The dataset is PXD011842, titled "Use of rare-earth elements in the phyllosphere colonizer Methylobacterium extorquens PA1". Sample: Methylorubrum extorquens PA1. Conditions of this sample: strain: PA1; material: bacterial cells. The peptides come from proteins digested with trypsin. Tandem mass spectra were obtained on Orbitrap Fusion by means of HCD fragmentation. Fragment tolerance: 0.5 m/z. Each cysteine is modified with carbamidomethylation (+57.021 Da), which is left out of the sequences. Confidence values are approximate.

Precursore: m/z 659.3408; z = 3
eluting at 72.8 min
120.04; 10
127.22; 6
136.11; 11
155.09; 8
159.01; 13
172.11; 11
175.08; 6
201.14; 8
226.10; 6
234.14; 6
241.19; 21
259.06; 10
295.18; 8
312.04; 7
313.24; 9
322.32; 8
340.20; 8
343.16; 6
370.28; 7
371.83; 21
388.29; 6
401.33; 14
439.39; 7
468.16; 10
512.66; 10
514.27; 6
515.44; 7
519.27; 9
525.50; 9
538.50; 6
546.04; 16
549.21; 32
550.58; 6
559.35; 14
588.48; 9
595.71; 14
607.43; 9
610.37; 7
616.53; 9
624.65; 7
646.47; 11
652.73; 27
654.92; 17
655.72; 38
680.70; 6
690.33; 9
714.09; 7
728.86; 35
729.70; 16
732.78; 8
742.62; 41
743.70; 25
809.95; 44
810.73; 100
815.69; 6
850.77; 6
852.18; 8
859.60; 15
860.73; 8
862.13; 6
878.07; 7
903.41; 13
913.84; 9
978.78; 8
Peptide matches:
  GNSVYFPDRVVPMLPER (0.99)
Modifications: none
Elemental formula: C89H138N24O25S
Matched intensity: 43%
Bond coverage: 10 of 16
Taxon: Methylorubrum extorquens
Residues the ladder does not order: G1-N2, P7-D8, R9-V11, P12-M13, P15-E16
Assignments: 120.04 F immonium, 136.11 Y immonium, 155.09 b2-NH3, 172.11 b2, 175.08 y1, 201.14 y3++, 241.19 b3-H2O, 259.06 b3, 340.20 b4-H2O, 371.83 y6++, 401.33 y3, 514.27 y4, 549.21 y9++, 559.35 b10-H2O++, 654.92 y11++, 728.86 y12++, 742.62 y6, 743.70 y6 isotope, 809.95 y13++, 859.60 y14++, 903.41 y15++